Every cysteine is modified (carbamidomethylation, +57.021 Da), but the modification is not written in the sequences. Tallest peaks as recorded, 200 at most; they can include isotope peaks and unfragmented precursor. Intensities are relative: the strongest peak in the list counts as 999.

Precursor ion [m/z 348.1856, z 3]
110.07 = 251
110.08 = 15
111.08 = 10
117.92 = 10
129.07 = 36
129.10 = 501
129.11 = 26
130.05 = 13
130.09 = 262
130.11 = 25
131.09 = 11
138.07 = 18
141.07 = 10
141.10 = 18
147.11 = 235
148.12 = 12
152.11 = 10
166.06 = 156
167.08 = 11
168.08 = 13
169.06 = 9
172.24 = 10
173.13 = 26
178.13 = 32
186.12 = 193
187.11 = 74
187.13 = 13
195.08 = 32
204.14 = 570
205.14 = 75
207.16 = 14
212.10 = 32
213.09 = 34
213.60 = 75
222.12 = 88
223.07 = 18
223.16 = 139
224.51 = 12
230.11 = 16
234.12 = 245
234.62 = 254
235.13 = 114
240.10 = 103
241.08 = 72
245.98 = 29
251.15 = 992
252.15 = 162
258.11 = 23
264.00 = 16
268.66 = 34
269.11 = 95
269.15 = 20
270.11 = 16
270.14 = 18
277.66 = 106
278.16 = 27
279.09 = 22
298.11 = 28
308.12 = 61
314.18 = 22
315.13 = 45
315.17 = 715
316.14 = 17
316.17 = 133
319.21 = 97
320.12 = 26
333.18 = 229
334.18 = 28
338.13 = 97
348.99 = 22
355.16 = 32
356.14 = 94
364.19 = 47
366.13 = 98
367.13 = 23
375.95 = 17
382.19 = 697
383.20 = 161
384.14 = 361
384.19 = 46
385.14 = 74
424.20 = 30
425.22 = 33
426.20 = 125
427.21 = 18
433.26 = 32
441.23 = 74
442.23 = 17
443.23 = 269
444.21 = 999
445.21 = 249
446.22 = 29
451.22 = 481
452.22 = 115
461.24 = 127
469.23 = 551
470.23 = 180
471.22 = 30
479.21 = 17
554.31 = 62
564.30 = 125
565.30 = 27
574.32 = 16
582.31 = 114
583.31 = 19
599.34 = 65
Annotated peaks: 444.21 y4-NH3, 251.15 b2, 315.17 y3-H2O, 382.19 b3, 204.14 y2, 469.23 b4, 129.10 y1-H2O, 451.22 b4-H2O, 443.23 y4-H2O, 130.09 y1-NH3, 110.07 H immonium, 445.21 y4-NH3 iso1, 147.11 y1, 333.18 y3, 186.12 y2-H2O, 470.23 b4 iso1, 252.15 b2 iso1, 383.20 b3 iso1, 223.16 a2, 316.17 y3-H2O iso1, 461.24 y4, 564.30 b5-H2O, 452.22 b4-H2O iso1, 582.31 b5, 338.13 internal HMS-H2O, 269.11 internal HM, 356.14 internal HMS, 205.14 y2 iso1, 187.11 y2-NH3, 441.23 a4, 554.31 a5, 364.19 b3-H2O, 315.13 internal QQ(+0.98)G, 446.22 y4-NH3 iso2, 334.18 y3 iso1, 565.30 b5-H2O iso1, 258.11 internal QQ(+0.98), 316.14 internal QQ(+0.98)G iso1, 442.23 a4 iso1, 230.11 internal QQ(+0.98)-CO, 574.32 y5, 270.11 internal HM iso1, 187.13 y2-H2O iso1, 148.12 y1 iso1, 131.09 y1-NH3 iso1, 111.08 H immonium iso1
Peptide call: LHMSLQQ(+0.98)GK
Reliability: good, 95%
Alternative assignments: none found
Chemical formula: C44H75N13O14S | Intensity explained: 75% | Cleavages seen: 7 of 8 | Protein match: BAR/IMD domain-containing adapter protein 2 (BAIAP2, Q9UQB8) | Residues: 443-451 | Neutral mass: 1041.535 Da | Stretches of unproven order: L1-H2

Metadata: The sample originates from Homo sapiens. Enzymatic digestion was performed using trypsin. Fragmentation was done with HCD.